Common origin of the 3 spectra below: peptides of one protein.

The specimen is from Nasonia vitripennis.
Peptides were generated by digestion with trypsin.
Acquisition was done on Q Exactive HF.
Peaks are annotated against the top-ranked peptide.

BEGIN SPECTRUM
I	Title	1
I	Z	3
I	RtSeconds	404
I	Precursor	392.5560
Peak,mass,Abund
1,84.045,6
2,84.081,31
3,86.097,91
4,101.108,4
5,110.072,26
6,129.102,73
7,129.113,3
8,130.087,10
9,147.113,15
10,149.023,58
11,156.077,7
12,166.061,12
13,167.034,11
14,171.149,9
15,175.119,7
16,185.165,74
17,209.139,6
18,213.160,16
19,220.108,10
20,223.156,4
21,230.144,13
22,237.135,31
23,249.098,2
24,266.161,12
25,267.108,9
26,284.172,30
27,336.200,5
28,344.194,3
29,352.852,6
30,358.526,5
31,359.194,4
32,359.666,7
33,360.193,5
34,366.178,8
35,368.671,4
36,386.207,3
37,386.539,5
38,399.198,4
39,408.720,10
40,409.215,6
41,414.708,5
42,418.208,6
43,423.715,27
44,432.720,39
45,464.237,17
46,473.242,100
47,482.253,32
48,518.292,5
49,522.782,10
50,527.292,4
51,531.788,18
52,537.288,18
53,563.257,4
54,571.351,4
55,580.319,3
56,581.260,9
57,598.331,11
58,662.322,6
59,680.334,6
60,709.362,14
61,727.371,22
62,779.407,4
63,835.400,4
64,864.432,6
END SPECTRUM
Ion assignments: 86.097 -> immonium L/I, 185.165 -> a2, 129.102 -> y1-H2O, 432.720 -> y7²⁺, 482.253 -> y8²⁺, 84.081 -> immonium K-NH3, 237.135 -> internal-VH, 284.172 -> y2, 423.715 -> y7-H2O²⁺, 110.072 -> immonium H, 727.371 -> y6, 531.788 -> y9²⁺, 213.160 -> b2, 147.113 -> y1, 709.362 -> y6-H2O, 266.161 -> y2-H2O, 598.331 -> y5, 522.782 -> y9-H2O²⁺, 130.087 -> y1-NH3, 267.108 -> internal-HE, 366.178 -> internal-VHE, 864.432 -> y7, 84.045 -> immonium E-H2O, 209.139 -> internal-VH-CO, 336.200 -> internal-VVH, 527.292 -> y4, 399.198 -> y3, 101.108 -> immonium K, 580.319 -> y5-H2O, 249.098 -> internal-HE-H2O
Proposed peptide: LVVHEAKDHK, very high, 99%

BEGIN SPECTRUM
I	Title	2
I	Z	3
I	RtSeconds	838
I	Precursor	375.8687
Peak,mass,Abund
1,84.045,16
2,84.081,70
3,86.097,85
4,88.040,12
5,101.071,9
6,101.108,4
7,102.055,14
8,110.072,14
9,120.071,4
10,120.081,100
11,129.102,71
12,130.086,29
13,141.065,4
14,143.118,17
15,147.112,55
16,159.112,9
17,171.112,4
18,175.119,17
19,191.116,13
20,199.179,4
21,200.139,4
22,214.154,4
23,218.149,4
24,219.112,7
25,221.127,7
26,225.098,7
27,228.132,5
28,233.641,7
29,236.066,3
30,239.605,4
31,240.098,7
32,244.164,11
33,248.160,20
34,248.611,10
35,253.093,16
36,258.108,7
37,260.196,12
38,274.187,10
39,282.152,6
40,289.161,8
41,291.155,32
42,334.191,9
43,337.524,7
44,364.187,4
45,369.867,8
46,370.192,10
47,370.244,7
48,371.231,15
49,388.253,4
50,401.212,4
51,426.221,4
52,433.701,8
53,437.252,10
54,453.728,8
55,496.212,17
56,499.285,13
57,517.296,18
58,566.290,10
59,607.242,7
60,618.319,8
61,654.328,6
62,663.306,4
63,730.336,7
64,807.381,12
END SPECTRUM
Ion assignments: 86.097 -> immonium L/I, 129.102 -> y1-H2O, 84.081 -> immonium K-NH3, 147.112 -> y1, 130.086 -> y1-NH3, 517.296 -> y4, 496.212 -> b4, 253.093 -> b2, 84.045 -> immonium E-H2O, 371.231 -> y3-NH3, 102.055 -> immonium E, 110.072 -> immonium H, 499.285 -> y4-H2O, 88.040 -> a1, 260.196 -> y2, 437.252 -> y7²⁺, 370.192 -> p-NH3³⁺, 248.611 -> b4²⁺, 101.071 -> immonium Q, 433.701 -> b7²⁺, 369.867 -> p-H2O³⁺, 240.098 -> b4-NH3²⁺, 225.098 -> a2, 337.524 -> y8³⁺, 370.244 -> y3-H2O, 239.605 -> b4-H2O²⁺, 388.253 -> y3, 101.108 -> immonium K
Proposed peptide: DHKDIEQIK, very high, 99%

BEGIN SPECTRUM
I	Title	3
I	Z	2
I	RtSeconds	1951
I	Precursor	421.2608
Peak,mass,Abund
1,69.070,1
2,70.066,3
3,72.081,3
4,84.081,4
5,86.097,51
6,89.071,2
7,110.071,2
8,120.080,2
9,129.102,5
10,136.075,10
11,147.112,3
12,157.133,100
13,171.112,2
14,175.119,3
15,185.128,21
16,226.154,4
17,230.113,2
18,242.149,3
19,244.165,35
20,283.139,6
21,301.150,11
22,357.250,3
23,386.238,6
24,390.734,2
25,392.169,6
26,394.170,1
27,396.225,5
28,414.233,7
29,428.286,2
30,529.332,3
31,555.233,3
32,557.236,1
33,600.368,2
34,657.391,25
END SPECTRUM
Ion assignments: 157.133 -> a2, 86.097 -> immonium L/I, 244.165 -> y2, 657.391 -> y7, 185.128 -> b2, 301.150 -> internal-GATA, 414.233 -> b5, 386.238 -> a5, 396.225 -> b5-H2O, 129.102 -> y1-H2O, 226.154 -> y2-H2O, 84.081 -> immonium K-NH3, 242.149 -> b3, 529.332 -> y5, 147.112 -> y1, 70.066 -> immonium P, 357.250 -> y3, 600.368 -> y6, 171.112 -> internal-IG, 428.286 -> y4, 230.113 -> internal-GAT
Proposed peptide: AIGATALPK, very high, 99%

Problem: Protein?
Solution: T-complex protein 1 subunit theta (100116313, A0A7M7J578).

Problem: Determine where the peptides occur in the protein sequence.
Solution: LVVHEAKDHK (146-155), DHKDIEQIK (153-161), AIGATALPK (332-340).

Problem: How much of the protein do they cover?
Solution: Out of 552 residues, 25; that is 5%.